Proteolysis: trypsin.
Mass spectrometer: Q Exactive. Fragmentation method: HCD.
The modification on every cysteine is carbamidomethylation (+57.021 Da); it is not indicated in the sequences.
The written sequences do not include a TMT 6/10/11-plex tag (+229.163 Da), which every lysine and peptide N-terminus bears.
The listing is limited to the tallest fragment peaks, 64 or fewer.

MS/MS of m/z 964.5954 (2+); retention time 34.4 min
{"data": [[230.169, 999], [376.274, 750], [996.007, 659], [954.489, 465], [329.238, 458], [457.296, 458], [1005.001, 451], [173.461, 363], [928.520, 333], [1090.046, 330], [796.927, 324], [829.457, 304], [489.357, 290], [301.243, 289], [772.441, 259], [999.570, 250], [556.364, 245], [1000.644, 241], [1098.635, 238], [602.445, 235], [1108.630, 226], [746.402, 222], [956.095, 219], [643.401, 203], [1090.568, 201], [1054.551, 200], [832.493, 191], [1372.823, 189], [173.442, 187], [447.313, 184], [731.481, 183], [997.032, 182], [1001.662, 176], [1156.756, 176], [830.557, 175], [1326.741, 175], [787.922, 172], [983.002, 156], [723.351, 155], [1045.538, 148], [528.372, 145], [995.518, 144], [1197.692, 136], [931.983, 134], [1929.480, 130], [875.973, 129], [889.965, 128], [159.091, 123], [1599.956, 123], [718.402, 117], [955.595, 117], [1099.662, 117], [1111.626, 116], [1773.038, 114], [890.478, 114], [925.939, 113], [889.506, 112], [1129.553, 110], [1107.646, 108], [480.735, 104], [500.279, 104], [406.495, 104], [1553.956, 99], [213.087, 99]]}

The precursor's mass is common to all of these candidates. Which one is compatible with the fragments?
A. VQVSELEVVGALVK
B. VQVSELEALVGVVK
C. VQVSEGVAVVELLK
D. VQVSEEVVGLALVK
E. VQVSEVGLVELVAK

Pick C, VQVSEGVAVVELLK. Matches (b and y ions) = 9 for A, 9 for B, 20 for C, 9 for D and 12 for E.

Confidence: near certain, 99%
Marked peaks: 230.169 is cleaved tag, 301.243 is a1, 329.238 is b1, 376.274 is y1, 457.296 is b2, 489.357 is y2, 528.372 is a3, 556.364 is b3, 602.445 is y3, 643.401 is b4, 731.481 is y4, 772.441 is b5, 829.457 is b6, 830.557 is y5, 928.520 is b7, 955.595 is p-H2O^2, 956.095 is p-NH3^2, 999.570 is b8, 1000.644 is y7, 1098.635 is b9, 1156.756 is y9, 1197.692 is b10, 1326.741 is b11, 1372.823 is y11, 1599.956 is y13